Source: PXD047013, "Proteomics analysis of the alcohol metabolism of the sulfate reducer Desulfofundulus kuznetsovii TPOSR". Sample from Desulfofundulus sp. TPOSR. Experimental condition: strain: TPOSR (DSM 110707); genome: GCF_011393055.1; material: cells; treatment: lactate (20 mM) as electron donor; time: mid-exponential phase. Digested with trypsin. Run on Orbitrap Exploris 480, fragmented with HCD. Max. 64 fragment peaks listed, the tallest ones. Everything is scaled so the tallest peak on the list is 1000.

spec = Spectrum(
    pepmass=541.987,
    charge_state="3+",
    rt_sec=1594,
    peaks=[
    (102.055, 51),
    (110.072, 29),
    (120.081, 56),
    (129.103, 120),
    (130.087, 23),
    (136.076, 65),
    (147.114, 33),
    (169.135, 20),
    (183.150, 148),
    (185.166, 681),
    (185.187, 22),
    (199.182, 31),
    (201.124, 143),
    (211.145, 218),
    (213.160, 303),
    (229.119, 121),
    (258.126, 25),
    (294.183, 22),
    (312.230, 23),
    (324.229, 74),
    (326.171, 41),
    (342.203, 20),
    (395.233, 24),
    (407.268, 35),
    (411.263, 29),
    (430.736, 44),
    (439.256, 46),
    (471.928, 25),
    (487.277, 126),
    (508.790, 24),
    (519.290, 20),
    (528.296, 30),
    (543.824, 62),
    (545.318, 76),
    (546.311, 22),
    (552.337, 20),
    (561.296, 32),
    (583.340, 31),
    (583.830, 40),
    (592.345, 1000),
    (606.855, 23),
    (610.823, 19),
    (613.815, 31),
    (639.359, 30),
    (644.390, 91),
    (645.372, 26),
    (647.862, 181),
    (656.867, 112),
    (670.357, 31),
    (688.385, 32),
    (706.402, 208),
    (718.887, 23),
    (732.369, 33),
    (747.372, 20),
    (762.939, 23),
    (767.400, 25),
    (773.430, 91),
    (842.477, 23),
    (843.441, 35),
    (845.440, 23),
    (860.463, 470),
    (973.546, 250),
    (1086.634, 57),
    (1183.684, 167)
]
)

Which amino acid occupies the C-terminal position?
The residue is lysine (K).

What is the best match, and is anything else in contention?
#1 VIVEPLISEVNQRK	99%

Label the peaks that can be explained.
{"Imm-E": 102.055, "y1-H2O": 129.103, "y1-NH3": 130.087, "y1": 147.114, "int PL-CO": 183.150, "a2": 185.166, "int IS": 201.124, "int PL": 211.145, "b2": 213.160, "int VE": 229.119, "b3": 312.230, "int PLI": 324.229, "int VEP": 326.171, "int IVE": 342.203, "int PLIS": 411.263, "y7²⁺": 430.736, "int IVEP": 439.256, "y8²⁺": 487.277, "y4-NH3": 528.296, "y9²⁺": 543.824, "y4": 545.318, "y10-H2O²⁺": 583.340, "y10-NH3²⁺": 583.830, "y10²⁺": 592.345, "y5": 644.390, "y11-H2O²⁺": 647.862, "y11²⁺": 656.867, "y12²⁺": 706.402, "y13²⁺": 762.939, "y6": 773.430, "y7-NH3": 843.441, "y7": 860.463, "y8": 973.546, "y9": 1086.634, "y10": 1183.684}

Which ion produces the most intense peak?
Identity of m/z 592.345: y10²⁺ - the last 10 residues (PLISEVNQRK), charge 2+.

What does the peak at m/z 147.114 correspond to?
m/z 147.114: y1, the last residue (K), charge 1+.

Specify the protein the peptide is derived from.
Heterodisulfide reductase subunit A (SAMN02745219_00975, A0A1M6DMM5, Desulfofundulus thermosubterraneus), residues 588 to 601.

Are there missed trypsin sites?
After R13; 1 in total.